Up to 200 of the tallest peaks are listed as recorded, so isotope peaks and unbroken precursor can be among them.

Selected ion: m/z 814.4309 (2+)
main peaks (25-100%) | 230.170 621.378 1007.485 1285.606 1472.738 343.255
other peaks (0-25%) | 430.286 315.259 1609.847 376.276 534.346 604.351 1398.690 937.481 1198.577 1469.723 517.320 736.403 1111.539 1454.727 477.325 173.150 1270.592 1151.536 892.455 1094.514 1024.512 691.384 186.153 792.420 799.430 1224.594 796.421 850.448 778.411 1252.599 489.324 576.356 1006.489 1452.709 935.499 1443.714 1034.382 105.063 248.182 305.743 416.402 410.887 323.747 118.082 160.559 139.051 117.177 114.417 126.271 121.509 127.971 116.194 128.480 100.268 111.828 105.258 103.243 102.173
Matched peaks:
m/z 376.276: y1+
m/z 477.325: y2+
m/z 534.346: y3+
m/z 621.378: y4+
m/z 736.403: y5+
m/z 850.448: y6+
m/z 937.481: y7+
m/z 1024.512: y8+
m/z 1111.539: y9+
m/z 1198.577: y10+
m/z 1285.606: y11+
m/z 343.255: b1+
m/z 430.286: b2+
m/z 517.320: b3+
m/z 604.351: b4+
m/z 691.384: b5+
m/z 778.411: b6+
m/z 892.455: b7+
m/z 1007.485: b8+
m/z 1094.514: b9+
m/z 1151.536: b10+
m/z 315.259: a1+
m/z 489.324: a3+
m/z 576.356: a4+
m/z 230.170: whole tag
Leading candidate: [TMT6plex]-LSSSSSNDSGTK[TMT6plex]
How sure: 0.99
Mods: a TMT 6/10/11-plex tag on the N-terminus and a TMT 6/10/11-plex tag on K12
Chemical formula: C60[13C]8H116N16[15N]2O27
Monoisotopic mass: 1626.8466 Da
Share of listed intensity explained: 70%
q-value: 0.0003
Order not shown by the fragments: none

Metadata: Species: Canis lupus familiaris. Sample details: strain: MDCK-II. Cleavage enzyme: trypsin. The experiment used Orbitrap Fusion Lumos as its mass spectrometer.